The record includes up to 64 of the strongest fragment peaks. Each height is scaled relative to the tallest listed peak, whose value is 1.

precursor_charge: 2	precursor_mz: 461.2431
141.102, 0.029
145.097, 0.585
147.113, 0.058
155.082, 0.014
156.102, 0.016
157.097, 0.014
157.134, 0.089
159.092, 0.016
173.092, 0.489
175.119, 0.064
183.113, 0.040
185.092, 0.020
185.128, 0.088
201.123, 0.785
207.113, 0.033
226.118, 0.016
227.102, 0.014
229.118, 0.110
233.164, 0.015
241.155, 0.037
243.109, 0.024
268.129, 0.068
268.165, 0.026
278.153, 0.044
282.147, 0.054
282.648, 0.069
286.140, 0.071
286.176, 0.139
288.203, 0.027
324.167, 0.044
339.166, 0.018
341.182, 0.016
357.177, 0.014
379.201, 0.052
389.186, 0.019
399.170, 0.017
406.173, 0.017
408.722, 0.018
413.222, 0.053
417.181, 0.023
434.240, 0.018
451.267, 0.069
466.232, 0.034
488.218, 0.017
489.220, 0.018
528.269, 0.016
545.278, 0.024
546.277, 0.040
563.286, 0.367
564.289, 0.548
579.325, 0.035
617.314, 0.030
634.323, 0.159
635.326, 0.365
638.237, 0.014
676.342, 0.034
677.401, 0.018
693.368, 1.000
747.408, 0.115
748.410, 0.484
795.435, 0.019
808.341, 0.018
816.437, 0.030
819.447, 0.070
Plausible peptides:
  DLGGQYLR (99%)
Mods: none | Protein: Poly(U)-binding-splicing factor PUF60 (Puf60, Q3UEB3) | Location: 296-303 | Observed mass: 920.472 Da | Specificity: one end was not made by the enzyme
Peak identities: 175.119 y1 | 201.123 a2 | 229.118 b2 | 243.109 int GGQ | 268.129 b3-H2O | 286.140 b3 | 288.203 y2 | 406.173 int GGQY | 434.240 y3-NH3 | 451.267 y3 | 579.325 y4 | 676.342 y6-NH3 | 693.368 y6

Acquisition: The material is from Mus musculus. Experimental condition: strain: TSGFP trophoblast stem cell line; material: trophoblast stem cells; genotype: Tbl1x-3xFlag overexpression; treatment: PD0325901; dose: 3 µM; extract: anti-FLAG co-immunoprecipitation of nuclear extract, on-bead digest; method: Orbitrap Fusion Lumos. Digestion protease: trypsin. Fragmented by HCD.